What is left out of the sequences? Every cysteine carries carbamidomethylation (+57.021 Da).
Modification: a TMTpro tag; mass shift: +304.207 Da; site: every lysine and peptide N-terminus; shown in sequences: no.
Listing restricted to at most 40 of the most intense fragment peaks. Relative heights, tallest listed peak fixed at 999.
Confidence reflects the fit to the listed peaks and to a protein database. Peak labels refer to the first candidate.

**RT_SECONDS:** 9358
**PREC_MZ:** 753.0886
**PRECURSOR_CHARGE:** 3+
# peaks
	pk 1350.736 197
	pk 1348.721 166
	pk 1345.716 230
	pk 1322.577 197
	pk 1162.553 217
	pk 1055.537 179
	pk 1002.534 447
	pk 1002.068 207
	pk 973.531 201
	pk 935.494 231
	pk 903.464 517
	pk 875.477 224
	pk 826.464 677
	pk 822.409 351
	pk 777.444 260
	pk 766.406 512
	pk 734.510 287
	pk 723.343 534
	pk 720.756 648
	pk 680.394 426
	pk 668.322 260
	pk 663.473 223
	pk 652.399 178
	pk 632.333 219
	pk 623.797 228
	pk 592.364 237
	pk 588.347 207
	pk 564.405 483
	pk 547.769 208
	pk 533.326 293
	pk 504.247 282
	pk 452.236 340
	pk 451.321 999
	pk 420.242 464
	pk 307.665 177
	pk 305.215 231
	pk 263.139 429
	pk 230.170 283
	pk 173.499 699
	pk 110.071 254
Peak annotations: 451.32 = y1 +K | 564.41 = y2 +L | 663.47 = y3 +V | 734.51 = y4 +A | 592.36 = b3 +SSL | 777.44 = b5 +GQ | 305.22 = tag ion
Peptide call: SSLGQDSDSTAAVAVLK (confidence 0.90)
Modified residues: only the fixed ones
Elemental formula: C84[13C]14H167N21[15N]4O34
Mass error: -0.8 ppm
Explained intensity: 20%
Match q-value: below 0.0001
Probable second peptide in the scan: DLFPYDK (2+), giving 533.33 = b2 | 680.39 = b3 | 826.46 = y4 | 973.53 = y5 | 1055.54 = b6

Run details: In terms of species, the sample is from Mus musculus. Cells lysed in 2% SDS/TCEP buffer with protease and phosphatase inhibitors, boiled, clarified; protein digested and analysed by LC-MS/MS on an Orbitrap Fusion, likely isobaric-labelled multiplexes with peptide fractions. The peptides come from proteins digested with trypsin. Setup: Orbitrap Fusion, HCD.